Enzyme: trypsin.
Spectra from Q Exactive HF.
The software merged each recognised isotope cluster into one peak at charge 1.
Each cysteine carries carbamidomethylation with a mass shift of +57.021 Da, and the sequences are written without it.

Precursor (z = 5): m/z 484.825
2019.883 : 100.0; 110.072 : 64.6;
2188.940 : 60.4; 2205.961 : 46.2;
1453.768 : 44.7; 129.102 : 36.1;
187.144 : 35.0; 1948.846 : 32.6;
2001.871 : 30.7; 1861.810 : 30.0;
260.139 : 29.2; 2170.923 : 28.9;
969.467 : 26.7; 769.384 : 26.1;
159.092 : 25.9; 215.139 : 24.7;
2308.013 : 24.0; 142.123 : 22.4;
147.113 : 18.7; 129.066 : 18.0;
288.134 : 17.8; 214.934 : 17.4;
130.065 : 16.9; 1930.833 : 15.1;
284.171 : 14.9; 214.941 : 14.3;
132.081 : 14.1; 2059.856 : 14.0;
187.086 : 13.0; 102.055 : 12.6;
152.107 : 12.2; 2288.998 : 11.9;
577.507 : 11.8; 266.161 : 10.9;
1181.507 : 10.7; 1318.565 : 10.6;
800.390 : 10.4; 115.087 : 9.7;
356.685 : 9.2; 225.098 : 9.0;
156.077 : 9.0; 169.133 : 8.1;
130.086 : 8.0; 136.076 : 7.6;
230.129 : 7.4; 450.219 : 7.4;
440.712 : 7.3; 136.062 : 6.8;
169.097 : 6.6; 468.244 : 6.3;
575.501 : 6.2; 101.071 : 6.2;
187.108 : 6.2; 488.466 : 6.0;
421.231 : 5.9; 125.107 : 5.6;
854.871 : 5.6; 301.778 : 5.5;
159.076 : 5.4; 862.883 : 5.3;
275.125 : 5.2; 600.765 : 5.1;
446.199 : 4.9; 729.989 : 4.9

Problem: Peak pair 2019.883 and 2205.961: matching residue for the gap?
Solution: That is a gap of 186.078, so it matches tryptophan (W) (residue mass 186.079).

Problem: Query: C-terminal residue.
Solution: Lysine [K].

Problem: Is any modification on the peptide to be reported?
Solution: No modification to report.

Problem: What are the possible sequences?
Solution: LTWASHEKMHEGDEGPGHHHK [secure]

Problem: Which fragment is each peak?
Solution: [(102.055, "imm E"), (110.072, "imm H"), (129.102, "y1-H2O"), (130.086, "y1-NH3"), (147.113, "y1"), (159.076, "AS internal"), (159.092, "imm W"), (187.144, "a2"), (215.139, "b2"), (225.098, "SH internal"), (260.139, "TW-CO internal"), (266.161, "y2-H2O"), (275.125, "HH internal"), (284.171, "y2"), (288.134, "TW internal"), (356.685, "y6(2+)"), (421.231, "y3"), (440.712, "y8-H2O(2+)"), (446.199, "y12(3+)"), (468.244, "b8-H2O(2+)"), (769.384, "y7"), (854.871, "b15(2+)"), (862.883, "y15(2+)"), (1181.507, "y11-H2O"), (1318.565, "y12-H2O"), (1861.810, "y16"), (1930.833, "y17-H2O"), (1948.846, "y17"), (2001.871, "y18-H2O"), (2019.883, "y18"), (2188.940, "y19-NH3"), (2205.961, "y19"), (2288.998, "y20-H2O")]

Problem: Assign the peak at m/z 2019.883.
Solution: m/z 2019.883 corresponds to y18, i.e. the last 18 residues (ASHEKMHEGDEGPGHHHK), charge 1+.